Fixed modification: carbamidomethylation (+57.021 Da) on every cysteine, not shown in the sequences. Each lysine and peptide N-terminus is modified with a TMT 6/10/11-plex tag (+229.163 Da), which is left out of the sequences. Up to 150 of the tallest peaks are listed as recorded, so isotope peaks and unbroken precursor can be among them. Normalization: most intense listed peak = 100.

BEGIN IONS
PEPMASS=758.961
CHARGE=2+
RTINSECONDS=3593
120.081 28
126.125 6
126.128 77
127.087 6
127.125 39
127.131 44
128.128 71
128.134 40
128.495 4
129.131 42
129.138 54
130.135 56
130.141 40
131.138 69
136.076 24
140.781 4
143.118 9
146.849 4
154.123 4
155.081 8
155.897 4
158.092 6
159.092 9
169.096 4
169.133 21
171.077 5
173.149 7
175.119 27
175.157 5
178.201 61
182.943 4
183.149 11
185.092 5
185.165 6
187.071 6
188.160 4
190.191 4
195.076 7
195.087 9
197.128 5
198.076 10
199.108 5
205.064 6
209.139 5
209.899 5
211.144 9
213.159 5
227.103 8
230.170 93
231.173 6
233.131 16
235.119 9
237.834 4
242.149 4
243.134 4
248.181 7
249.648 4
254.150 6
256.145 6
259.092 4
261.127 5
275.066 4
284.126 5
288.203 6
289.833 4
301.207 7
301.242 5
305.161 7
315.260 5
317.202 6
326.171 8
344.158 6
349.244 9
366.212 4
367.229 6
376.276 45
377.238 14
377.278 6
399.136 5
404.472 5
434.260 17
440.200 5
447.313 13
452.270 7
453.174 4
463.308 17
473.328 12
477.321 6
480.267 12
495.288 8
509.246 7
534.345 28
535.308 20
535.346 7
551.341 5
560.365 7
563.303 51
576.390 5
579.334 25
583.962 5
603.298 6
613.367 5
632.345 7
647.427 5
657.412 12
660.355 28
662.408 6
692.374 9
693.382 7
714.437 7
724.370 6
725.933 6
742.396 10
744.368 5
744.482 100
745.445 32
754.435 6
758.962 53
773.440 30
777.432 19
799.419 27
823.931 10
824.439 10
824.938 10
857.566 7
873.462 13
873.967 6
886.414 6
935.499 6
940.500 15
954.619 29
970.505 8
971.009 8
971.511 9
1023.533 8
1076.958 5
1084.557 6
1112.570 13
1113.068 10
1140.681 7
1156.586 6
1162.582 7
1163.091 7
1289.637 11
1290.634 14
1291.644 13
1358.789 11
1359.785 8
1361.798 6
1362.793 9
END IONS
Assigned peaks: 120.081 is imm. F, 126.125 is tag reporter, 126.128 is tag reporter, 127.125 is tag reporter, 127.131 is tag reporter, 128.128 is tag reporter, 128.134 is tag reporter, 129.131 is tag reporter, 129.138 is tag reporter, 130.135 is tag reporter, 130.141 is tag reporter, 131.138 is tag reporter, 230.170 is intact tag, 231.173 is intact tag iso1, 284.126 is int GEP, 349.244 is a1, 377.238 is b1, 434.260 is b2, 447.313 is y2, 534.345 is y3, 535.308 is a3, 535.346 is y3 iso1, 563.303 is b3, 647.427 is y4, 660.355 is b4, 714.437 is b9++, 744.482 is y5, 745.445 is a5, 758.962 is precursor++, 773.440 is b5, 857.566 is y6, 954.619 is y7, 1140.681 is y9
Best match: FGEPIPISKA
Assignment confidence: 99%
Could also be: none found
PTMs: only the fixed ones
Molecular formula: C66[13C]8H119N13[15N]2O18
Explained intensity: 53%
Cleavages seen: 9 of 9
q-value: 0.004
From protein: Fumarylacetoacetase (Fah, P35505)
Position in protein: 212-221
Species: Mus musculus

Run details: This one is from Mus musculus. Conditions of this sample: run type: fraction series; material: liver; genotype: Hlcs floxed; time: 24 h fasted; tmt mix: eGFP-injected control and iCre-injected Hlcs liver knockout; fraction: 9. Protease for the digest: trypsin. Recorded with HCD fragmentation (instrument: Orbitrap Fusion Lumos).